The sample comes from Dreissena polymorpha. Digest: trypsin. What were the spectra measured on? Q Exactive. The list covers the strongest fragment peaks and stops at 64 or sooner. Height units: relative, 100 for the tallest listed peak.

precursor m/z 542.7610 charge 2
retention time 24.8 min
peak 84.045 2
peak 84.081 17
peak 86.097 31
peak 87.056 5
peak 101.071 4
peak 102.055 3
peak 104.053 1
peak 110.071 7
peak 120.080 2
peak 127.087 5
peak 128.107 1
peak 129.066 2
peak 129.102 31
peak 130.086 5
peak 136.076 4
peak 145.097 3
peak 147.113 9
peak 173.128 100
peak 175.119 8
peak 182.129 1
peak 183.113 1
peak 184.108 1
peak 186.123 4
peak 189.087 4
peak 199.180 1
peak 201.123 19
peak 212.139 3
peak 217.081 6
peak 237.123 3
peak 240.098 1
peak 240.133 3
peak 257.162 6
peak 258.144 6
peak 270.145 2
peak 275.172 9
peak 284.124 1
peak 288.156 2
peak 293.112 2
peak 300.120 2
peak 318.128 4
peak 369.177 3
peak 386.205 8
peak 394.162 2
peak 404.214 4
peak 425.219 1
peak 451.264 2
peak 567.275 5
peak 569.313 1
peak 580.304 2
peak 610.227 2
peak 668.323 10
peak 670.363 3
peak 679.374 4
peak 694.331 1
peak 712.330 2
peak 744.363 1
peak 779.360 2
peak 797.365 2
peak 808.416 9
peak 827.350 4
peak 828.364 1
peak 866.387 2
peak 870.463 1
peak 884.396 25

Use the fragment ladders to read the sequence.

Precursor m/z 542.7610 at 2+ works out to 1083.507 Da neutral mass.

y ladder from the C-terminus, baseline water + proton = 19.018:
y1 147.113: +128.095 = K
y2 275.172: +128.059 = Q
y3 404.214: +129.042 = E
y4 567.275: +163.061 = Y
y5 668.323: +101.048 = T
y6 797.365: +129.042 = E
y7 884.396: +87.031 = S
MH+ minus the last y ion: 200.12 = a gap, perhaps L/I + S, or T + V

b-ion ladder, read starting at the N-terminus, from a single proton (1.007):
b2 201.123: +200.116 = a gap, perhaps L/I + S, or T + V
b3 288.156: +87.033 = S

The steps fix [gap 200.116]SETYEQK, where a mass stands for residues that they leave open.

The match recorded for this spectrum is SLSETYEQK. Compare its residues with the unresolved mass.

The gap of 200.116 is SL, calculated 200.116.
Calculated mass 1083.508 Da; observed 1083.507 Da.

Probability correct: 99%
Ions assigned:
173.128  a2
129.102  y1-H2O
86.097  immonium L/I
884.396  y7
201.123  b2
84.081  immonium K-NH3
668.323  y5
147.113  y1
275.172  y2
386.205  y3-H2O
258.144  y2-NH3
217.081  int. SE
257.162  y2-H2O
130.086  y1-NH3
567.275  y4
136.076  immonium Y
189.087  int. SE-CO
101.071  immonium Q
404.214  y3
318.128  int. SET
102.055  immonium E
394.162  int. ETY
797.365  y6
300.120  int. SET-H2O
293.112  int. YE
84.045  immonium E-H2O
270.145  b3-H2O
288.156  b3
779.360  y6-H2O
866.387  y7-H2O
183.113  b2-H2O